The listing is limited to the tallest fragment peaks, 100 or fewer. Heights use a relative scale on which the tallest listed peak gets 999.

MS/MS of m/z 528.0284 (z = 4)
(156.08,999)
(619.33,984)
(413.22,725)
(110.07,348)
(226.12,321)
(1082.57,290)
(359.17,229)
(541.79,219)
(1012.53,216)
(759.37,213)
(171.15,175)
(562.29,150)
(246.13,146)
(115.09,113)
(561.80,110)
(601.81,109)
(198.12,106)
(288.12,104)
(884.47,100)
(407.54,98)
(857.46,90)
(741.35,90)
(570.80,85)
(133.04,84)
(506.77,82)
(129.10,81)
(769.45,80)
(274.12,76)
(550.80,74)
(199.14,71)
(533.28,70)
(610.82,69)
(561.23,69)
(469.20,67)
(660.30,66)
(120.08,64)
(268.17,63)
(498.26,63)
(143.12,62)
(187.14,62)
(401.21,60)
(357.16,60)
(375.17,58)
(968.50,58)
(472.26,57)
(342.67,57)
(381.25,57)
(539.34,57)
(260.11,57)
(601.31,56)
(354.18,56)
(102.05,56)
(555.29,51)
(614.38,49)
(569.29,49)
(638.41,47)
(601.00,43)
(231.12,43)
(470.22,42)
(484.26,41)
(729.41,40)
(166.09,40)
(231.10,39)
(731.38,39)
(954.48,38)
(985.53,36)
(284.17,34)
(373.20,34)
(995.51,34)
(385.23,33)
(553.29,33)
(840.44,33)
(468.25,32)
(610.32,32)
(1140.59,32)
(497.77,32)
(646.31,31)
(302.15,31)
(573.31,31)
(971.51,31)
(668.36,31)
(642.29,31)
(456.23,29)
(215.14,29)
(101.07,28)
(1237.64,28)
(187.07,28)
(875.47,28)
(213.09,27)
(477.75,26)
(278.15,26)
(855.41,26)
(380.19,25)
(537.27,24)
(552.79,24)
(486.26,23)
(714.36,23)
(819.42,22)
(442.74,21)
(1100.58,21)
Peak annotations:
156.08: y1 +H
284.17: y2 +K
539.34: y4 +RV
638.41: y5 +V
769.45: y6 +M
385.23: y6(2+)
884.47: y7 +D
442.74: y7(2+)
1012.53: y8 +Q
506.77: y8(2+)
1140.59: y9 +Q
570.80: y9(2+)
1237.64: y10 +P
619.33: y10(2+)
413.22: y10(3+)
819.42: y14(2+)
199.14: b2 +VV
359.17: b3 +C(+57.02)
472.26: b4 +I
573.31: b5 +T
759.37: b7 +EG
995.51: y8-NH3
497.77: y8-H2O(2+)
498.26: y8-NH3(2+)
561.80: y9-H2O(2+)
562.29: y9-NH3(2+)
610.32: y10-H2O(2+)
610.82: y10-NH3(2+)
555.29: b5-H2O
741.35: b7-H2O
968.50: b17-H2O(2+)
171.15: a2
731.38: a7
187.07: int EG
187.14: int IT-CO
198.12: int PQ-CO
213.09: int TE-H2O
215.14: int IT
226.12: int PQ
231.10: int TE
246.13: int C(+57.02)I-CO
260.11: int VC(+57.02)
268.17: int GIP
274.12: int C(+57.02)I
288.12: int TEG
354.18: int PQQ
357.16: int C(+57.02)IT-H2O
375.17: int C(+57.02)IT
469.20: int PQQD
101.07: imm. Q
102.05: imm. E
110.07: imm. H
133.04: imm. C(cam)
Candidate sequences:
  VVC(+57.02)ITEGIPQQDMVRVKH 99%
PTMs: carbamidomethylation on C3 | Theoretical neutral mass: 2108.0871 Da | Intensity explained: 72% | Precursor neutral mass: 2108.084 Da | Specificity: one end was not made by the enzyme | Residues the ladder does not order: E6-G7, R15-V16

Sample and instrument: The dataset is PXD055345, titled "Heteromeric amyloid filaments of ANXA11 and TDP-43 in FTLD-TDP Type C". Source species: Homo sapiens. Sample details: material: prefrontal cortex, sarkosyl-insoluble filament extract; clinical group: FTLD-TDP type C; extract: sarkosyl-insoluble, chymotrypsin digest; fraction: 1. Digested with chymotrypsin. MS2 spectra: HCD, acquired on Q Exactive Plus.